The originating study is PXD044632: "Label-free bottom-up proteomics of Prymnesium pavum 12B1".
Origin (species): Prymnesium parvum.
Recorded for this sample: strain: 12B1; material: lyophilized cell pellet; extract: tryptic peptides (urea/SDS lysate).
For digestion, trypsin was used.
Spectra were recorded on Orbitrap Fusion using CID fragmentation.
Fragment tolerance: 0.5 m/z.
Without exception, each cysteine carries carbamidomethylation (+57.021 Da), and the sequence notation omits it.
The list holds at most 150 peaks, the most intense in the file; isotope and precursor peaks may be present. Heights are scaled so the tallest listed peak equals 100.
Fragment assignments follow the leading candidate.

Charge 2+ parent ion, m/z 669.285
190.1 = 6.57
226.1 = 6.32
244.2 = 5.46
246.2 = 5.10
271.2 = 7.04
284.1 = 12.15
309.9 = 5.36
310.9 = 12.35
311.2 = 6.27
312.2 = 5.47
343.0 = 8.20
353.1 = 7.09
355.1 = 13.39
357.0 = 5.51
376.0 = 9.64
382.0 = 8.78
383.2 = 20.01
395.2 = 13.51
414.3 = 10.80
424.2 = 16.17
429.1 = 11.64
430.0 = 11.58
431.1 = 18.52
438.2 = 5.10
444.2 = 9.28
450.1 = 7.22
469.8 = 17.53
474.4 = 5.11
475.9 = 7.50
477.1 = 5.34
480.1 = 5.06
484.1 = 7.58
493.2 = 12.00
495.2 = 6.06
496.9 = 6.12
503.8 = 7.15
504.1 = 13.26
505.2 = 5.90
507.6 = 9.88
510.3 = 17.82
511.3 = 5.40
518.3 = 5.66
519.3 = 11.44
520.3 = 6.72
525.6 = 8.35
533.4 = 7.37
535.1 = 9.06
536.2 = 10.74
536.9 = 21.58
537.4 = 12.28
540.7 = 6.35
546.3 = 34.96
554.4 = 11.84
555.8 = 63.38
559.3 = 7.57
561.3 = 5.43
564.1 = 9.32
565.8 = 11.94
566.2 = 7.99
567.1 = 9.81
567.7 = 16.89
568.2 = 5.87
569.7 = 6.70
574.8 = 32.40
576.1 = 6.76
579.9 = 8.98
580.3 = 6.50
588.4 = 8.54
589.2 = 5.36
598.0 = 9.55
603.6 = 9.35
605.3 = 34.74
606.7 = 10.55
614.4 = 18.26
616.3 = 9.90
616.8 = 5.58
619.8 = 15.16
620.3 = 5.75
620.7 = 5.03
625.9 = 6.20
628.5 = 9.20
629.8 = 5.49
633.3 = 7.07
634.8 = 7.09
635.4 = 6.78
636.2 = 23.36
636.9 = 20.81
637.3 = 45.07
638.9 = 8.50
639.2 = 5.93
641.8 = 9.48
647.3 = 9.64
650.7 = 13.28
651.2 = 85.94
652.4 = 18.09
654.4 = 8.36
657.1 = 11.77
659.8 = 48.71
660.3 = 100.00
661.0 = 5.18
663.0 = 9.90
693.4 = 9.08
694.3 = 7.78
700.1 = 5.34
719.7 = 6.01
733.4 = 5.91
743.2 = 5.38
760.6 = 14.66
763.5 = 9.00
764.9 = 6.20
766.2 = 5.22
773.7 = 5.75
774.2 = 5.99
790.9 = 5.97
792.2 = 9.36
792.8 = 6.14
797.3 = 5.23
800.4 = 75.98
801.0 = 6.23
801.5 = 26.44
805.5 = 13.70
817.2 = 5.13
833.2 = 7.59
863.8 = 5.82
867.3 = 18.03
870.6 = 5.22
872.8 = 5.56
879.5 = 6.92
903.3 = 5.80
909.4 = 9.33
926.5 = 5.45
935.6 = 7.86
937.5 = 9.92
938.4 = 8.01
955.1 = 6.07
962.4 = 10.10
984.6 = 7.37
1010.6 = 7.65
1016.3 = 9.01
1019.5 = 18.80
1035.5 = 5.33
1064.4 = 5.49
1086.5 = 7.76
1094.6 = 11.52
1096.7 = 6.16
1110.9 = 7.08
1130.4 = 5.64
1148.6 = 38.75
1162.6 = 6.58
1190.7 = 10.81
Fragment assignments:
mz,ion
190.1,b1
284.1,y2
376.0,b3
383.2,y3
510.3,y9++
546.3,y4
574.8,y10++
660.3,prec-H2O++
774.2,b7-H2O
792.2,b7
962.4,y8
1019.5,y9
1130.4,y10-H2O
1148.6,y10
Peptide candidates:
1. [+42.0106]-M[+15.9949]EGSDDVYVHK - 99%
Mods: acetylation on the N-terminus and oxidation on M1
Molecular formula: C56H84N14O22S
Share of listed intensity explained: 18%
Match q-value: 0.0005
From protein: ATP-dependent transporter ycf16 (AB1Y20_014080, A0AB34IGX6)
Position in protein: 1-11
Protein's organism: Prymnesium parvum
Measured neutral mass: 1336.555 Da
Order not shown by the fragments: S4-V7, H10-K11